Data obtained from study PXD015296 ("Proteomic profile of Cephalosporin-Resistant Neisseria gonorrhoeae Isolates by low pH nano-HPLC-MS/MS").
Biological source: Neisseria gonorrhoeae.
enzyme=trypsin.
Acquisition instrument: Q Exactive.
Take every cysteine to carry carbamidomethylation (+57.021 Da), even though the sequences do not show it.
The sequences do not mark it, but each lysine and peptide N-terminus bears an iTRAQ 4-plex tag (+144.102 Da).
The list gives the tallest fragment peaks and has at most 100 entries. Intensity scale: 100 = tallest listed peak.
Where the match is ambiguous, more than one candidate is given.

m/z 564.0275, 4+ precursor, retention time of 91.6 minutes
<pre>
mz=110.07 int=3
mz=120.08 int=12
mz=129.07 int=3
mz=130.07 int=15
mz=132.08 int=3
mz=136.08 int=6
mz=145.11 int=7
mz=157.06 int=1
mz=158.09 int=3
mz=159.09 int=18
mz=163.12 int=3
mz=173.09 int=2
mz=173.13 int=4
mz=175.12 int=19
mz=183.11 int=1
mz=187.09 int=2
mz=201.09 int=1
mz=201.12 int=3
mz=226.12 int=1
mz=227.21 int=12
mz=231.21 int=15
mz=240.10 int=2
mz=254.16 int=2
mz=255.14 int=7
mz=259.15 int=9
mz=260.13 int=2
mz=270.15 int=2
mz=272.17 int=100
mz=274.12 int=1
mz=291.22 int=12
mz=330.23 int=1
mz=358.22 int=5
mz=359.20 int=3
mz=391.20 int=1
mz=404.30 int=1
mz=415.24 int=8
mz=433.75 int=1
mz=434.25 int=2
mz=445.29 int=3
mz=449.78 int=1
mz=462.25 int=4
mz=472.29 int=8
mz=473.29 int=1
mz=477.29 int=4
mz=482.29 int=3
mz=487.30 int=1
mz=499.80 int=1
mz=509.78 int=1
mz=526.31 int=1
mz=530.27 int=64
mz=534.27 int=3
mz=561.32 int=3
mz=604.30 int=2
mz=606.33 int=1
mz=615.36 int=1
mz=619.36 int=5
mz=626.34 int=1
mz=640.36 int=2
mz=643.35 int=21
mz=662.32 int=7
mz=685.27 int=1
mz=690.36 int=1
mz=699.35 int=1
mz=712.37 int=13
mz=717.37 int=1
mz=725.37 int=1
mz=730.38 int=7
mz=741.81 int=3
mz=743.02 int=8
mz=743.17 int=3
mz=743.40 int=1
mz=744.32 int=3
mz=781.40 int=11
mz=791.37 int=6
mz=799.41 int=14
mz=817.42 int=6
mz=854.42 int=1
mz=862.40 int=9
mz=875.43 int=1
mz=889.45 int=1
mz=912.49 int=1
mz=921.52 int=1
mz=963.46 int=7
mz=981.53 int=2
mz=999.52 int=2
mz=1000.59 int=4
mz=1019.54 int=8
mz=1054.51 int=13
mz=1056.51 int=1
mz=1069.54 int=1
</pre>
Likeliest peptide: NVGDLSSLSSWTAEQFDPR
Match confidence: confident, 99%
Modifications: only the fixed ones | Monoisotopic mass: 2252.0831 Da | Explained intensity: 64% | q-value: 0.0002 | Precursor neutral mass: 2252.081 Da
Peak labels: 120.08 = imm(F); 145.11 = tag ion; 158.09 = y1-NH3; 159.09 = imm(W); 173.09 = internal TA; 173.13 = internal LS-CO; 175.12 = y1; 183.11 = internal LS-H2O; 201.09 = internal AE; 201.12 = internal LS; 254.16 = y2-H2O; 255.14 = y2-NH3; 259.15 = b1; 272.17 = y2; 274.12 = internal SW; 330.23 = a2; 358.22 = b2; 415.24 = b3; 530.27 = b4; 534.27 = y4; 615.36 = a5; 643.35 = b5; 662.32 = y5; 712.37 = b6-H2O; 730.38 = b6; 791.37 = y6; 799.41 = b7-H2O; 817.42 = b7; 862.40 = y7; 912.49 = b8-H2O; 963.46 = y8; 999.52 = b9-H2O